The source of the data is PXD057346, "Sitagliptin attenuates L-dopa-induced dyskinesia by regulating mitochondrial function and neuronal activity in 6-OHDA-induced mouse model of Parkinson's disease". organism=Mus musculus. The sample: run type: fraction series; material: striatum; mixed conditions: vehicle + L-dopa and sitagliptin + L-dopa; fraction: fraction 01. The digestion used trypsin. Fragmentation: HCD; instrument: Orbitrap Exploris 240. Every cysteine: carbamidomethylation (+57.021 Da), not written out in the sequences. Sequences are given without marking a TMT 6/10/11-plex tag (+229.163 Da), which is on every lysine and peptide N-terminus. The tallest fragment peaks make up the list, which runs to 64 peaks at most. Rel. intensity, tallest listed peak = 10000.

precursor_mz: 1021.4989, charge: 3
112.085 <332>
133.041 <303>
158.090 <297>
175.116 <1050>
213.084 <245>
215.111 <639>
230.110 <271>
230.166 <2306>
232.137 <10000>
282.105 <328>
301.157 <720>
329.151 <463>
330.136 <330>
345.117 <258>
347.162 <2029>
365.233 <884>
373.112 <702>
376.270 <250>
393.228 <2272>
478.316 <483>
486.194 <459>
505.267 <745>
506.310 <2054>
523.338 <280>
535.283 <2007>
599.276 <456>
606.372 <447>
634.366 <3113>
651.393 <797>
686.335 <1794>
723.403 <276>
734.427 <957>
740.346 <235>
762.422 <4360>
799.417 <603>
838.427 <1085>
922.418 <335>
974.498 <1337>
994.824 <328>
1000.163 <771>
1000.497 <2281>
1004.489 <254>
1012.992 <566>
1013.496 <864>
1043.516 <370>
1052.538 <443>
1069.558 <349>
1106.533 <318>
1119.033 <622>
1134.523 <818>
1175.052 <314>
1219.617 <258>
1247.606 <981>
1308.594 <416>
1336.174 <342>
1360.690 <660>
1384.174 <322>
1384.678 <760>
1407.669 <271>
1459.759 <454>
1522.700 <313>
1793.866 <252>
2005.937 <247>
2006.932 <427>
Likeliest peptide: YLQQPDCLLVGTNM[Oxidation]DNRLPLEN[Deamidated]GR
Chance of being right: 0.99
Also possible: nothing close
Calculated monoisotopic mass: 3061.5164 Da; Precursor error: -13.6 ppm; Intensity explained: 80%; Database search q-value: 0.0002; Residues whose order the peaks leave open: P5-D6, G11-D15, N16-R17, P19-E21
Fragment matches:
- 232.137: y2
- 762.422: b4
- 634.366: b3
- 230.166: cleaved tag
- 1000.497: precursor-CH4SO+++ 13C
- 393.228: b1
- 506.310: b2
- 347.162: y3
- 535.283: y9++
- 686.335: y6
- 974.498: b6
- 175.116: y1
- 1247.606: b8
- 734.427: a4
- 365.233: a1
- 1134.523: b7
- 1000.163: precursor-CH4SO+++
- 373.112: int(PDC)
- 1360.690: b9
- 215.111: y2-NH3
- 799.417: y7
- 478.316: a2
- 329.151: y3-H2O
- 486.194: int(PDCL)
- 599.276: int(PDCLL)
- 1459.759: b10
- 606.372: a3
- 1052.538: y9-NH3
- 1069.558: y9
- 112.085: immonium R-NH3
- 330.136: y3-NH3
- 1106.533: a7
- 133.041: immonium C(cam)
- 158.090: y1-NH3
- 1407.669: b22-NH3++
- 1219.617: a8
- 213.084: int(PD)